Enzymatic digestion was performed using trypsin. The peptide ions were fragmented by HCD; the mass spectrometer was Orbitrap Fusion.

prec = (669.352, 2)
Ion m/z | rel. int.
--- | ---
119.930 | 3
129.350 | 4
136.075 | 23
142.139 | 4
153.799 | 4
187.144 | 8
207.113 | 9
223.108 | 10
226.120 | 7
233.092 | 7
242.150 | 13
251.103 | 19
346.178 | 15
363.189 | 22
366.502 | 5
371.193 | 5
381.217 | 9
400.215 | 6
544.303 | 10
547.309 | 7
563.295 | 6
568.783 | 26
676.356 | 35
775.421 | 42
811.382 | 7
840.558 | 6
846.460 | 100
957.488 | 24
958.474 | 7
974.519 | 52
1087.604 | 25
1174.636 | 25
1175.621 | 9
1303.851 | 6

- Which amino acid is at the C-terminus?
  K = lysine.

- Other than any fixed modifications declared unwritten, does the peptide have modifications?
  Nope.

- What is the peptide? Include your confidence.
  {"YSLQAVEAISEK": "99%"}

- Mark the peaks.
  136.075 [imm. Y]; 223.108 [a(2)]; 233.092 [b(2)-H2O]; 242.150 [LQ internal]; 251.103 [b(2)]; 346.178 [b(3)-H2O]; 363.189 [y(3)]; 371.193 [AVEA internal]; 544.303 [y(10)++]; 547.309 [y(5)]; 676.356 [y(6)]; 775.421 [y(7)]; 846.460 [y(8)]; 974.519 [y(9)]; 1087.604 [y(10)]; 1174.636 [y(11)]

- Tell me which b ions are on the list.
  b2.

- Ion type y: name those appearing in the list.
  y3, y5, y6, y7, y8, y9, y10 and y11.